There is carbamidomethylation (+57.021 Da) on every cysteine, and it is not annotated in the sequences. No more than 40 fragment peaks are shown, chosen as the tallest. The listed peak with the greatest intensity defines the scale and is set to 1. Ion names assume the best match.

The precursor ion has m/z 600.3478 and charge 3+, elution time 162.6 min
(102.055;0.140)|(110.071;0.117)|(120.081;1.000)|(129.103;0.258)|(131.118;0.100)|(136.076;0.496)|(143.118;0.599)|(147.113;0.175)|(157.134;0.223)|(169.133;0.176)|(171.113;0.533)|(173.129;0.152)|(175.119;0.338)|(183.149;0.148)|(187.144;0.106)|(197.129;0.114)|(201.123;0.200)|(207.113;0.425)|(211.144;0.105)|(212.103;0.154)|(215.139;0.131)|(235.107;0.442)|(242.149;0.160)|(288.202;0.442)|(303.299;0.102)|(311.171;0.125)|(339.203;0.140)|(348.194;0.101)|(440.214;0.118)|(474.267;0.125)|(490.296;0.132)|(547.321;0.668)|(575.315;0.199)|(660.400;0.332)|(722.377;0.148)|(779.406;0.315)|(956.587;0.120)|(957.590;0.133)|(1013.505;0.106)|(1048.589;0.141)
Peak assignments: 175.119 = y1 | 490.296 = y4 | 547.321 = y5 | 660.400 = y6 | 1048.589 = y10 | 171.113 = b2 | 143.118 = a2 | 339.203 = int PIQ | 102.055 = E immonium
First choice: AVLEPIQSTSLIGTLTR
Confidence: 90%
Mods: none
Molecular formula: C79H139N21O26
Mass error: +0.9 ppm
Matched intensity: 31%
Bond coverage: 6 of 16
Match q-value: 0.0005
Protein: Protein phosphatase 1 regulatory subunit 21 (PPP1R21, Q6ZMI0)
Location: 635-651
Order not shown by the fragments: A1-V2, L3-Q7, S8-L11, T14-T16
Apparently also in the isolation window: AYLPVNESFGFTADLR (3+), giving 235.107 = b2 | 288.202 = y2 | 474.267 = y4 | 575.315 = y5 | 722.377 = y6 | 779.406 = y7 | 1013.505 = y9

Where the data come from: Sampled organism(s): Homo sapiens. Sample details: material: brain tissue; clinical group: idiopathic Parkinson's disease. Digested with trypsin. Mass spectrometer Q Exactive HF, fragmentation HCD.